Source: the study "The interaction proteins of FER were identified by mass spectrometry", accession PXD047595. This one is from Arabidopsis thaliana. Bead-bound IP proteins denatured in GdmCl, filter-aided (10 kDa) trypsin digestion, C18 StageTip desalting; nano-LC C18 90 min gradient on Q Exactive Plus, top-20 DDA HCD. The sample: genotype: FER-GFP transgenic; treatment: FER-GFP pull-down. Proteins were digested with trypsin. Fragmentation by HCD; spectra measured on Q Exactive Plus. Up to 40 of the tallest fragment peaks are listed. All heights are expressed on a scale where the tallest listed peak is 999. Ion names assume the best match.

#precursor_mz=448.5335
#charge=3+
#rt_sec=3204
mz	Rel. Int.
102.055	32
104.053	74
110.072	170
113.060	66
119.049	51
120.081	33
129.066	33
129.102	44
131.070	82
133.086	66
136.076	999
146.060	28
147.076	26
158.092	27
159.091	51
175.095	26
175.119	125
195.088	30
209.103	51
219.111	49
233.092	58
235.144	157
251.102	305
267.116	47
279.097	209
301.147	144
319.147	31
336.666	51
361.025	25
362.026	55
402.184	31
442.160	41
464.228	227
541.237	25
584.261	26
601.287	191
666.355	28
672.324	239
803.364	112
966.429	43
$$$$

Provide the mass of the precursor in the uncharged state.
The neutral mass is 1342.579 Da, from (m/z − 1.00728) × 3.

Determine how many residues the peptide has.
Length: 11 residues.

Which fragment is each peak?
104.053 [immonium M], 110.072 [immonium H], 136.076 [immonium Y], 158.092 [y(1)-NH3], 175.119 [y(1)], 195.088 [internal HG], 209.103 [internal AH], 235.144 [a(2)], 251.102 [internal YD-CO], 279.097 [internal YD], 301.147 [y(5)++], 336.666 [y(6)++], 402.184 [y(7)++], 442.160 [internal YDY], 464.228 [y(4)], 584.261 [y(5)-NH3], 601.287 [y(5)], 672.324 [y(6)], 803.364 [y(7)], 966.429 [y(8)]

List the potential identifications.
VYDYMAHGTMR
Estimated probability: 0.99

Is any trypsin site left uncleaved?
Missed cleavages: none.

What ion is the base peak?
m/z 136.076, ion immonium Y, the immonium ion of tyrosine.